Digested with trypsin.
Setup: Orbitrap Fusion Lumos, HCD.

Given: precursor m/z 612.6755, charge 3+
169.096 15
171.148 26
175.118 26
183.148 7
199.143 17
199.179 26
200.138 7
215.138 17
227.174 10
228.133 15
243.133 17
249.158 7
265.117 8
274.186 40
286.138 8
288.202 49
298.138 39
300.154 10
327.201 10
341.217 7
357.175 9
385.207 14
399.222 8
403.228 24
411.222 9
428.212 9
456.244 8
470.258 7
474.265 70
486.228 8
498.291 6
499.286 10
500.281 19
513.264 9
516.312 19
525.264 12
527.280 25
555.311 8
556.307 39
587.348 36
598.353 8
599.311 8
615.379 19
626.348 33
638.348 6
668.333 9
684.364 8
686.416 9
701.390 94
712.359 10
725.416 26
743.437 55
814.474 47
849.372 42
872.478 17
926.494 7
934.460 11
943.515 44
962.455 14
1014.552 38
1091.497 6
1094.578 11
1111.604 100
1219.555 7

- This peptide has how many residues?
  18 residues.

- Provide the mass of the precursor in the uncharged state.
  In daltons, 1835.005, from (m/z − 1.00728) × 3.

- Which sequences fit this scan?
  VVADIAGVPAQ(deam)INIAEVR
Posterior probability: 0.99

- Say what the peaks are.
  int(PA)	169.10
a2	171.15
y1	175.12
b2	199.14
int(IN-CO)	200.14
int(Q(deam)I-CO)	215.14
int(IN)	228.13
int(Q(deam)I)	243.13
y2	274.19
int(VAD)	286.14
int(PAQ(deam))	298.14
int(ADI)	300.15
int(INI)	341.22
int(Q(deam)IN)	357.18
b4	385.21
int(VADI)	399.22
y3	403.23
int(PAQ(deam)I)	411.22
int(AQ(deam)IN)	428.21
int(Q(deam)INI)	470.26
y4	474.27
b5	498.29
int(PAQ(deam)IN)	525.26
y10++	556.31
y5	587.35
a7	598.35
b7	626.35
int(PAQ(deam)INI)	638.35
y6-NH3	684.36
y6	701.39
b8	725.42
y7	814.47
y8-NH3	926.49
y8	943.52
y9	1014.55
y10-NH3	1094.58
y10	1111.60